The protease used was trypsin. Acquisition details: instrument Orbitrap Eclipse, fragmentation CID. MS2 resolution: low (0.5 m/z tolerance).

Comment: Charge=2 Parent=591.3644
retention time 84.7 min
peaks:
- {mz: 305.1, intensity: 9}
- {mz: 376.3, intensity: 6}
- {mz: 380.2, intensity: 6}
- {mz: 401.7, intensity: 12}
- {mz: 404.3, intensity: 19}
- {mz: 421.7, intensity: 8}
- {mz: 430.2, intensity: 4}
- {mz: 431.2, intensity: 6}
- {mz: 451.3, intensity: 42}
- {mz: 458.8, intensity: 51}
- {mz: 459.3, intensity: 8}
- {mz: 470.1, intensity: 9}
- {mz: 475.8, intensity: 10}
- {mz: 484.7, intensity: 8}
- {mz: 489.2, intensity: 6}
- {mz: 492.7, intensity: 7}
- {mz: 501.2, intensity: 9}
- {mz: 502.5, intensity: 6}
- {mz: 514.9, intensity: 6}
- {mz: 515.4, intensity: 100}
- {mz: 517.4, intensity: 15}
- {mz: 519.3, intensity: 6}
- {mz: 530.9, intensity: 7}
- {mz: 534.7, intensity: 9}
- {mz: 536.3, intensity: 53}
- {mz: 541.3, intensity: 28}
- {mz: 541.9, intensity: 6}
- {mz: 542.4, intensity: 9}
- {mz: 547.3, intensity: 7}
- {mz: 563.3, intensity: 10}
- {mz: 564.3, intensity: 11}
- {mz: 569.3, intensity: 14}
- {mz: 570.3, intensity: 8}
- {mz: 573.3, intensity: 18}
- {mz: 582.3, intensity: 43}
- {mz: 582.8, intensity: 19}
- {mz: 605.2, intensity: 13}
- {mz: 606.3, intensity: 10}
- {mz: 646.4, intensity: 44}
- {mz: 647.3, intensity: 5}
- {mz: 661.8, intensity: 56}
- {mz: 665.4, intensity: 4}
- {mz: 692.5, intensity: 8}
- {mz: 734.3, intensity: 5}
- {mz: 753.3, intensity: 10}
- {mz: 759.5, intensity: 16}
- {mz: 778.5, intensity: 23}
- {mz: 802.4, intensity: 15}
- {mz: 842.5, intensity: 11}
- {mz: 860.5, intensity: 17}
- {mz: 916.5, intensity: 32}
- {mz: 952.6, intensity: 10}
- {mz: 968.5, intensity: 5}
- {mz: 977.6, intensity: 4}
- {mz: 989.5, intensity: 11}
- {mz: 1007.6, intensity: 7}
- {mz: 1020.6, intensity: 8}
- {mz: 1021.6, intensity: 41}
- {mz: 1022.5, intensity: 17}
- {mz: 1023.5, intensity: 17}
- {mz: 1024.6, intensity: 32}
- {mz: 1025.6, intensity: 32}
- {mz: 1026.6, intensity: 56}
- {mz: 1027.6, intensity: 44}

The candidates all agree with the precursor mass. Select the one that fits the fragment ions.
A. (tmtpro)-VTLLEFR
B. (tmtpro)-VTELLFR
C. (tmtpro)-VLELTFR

C
Match counts for b and y ions: 6 for A, 4 for B and 9 for C.

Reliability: 0.99
Peak identities: 305.1 -> y2-NH3; 376.3 -> a1; 404.3 -> b1; 489.2 -> a2; 517.4 -> b2; 519.3 -> y4-NH3; 536.3 -> y4; 582.3 -> precursor-H2O^2+; 646.4 -> b3; 665.4 -> y5; 759.5 -> b4; 778.5 -> y6; 842.5 -> b5-H2O; 860.5 -> b5; 989.5 -> b6-H2O; 1007.6 -> b6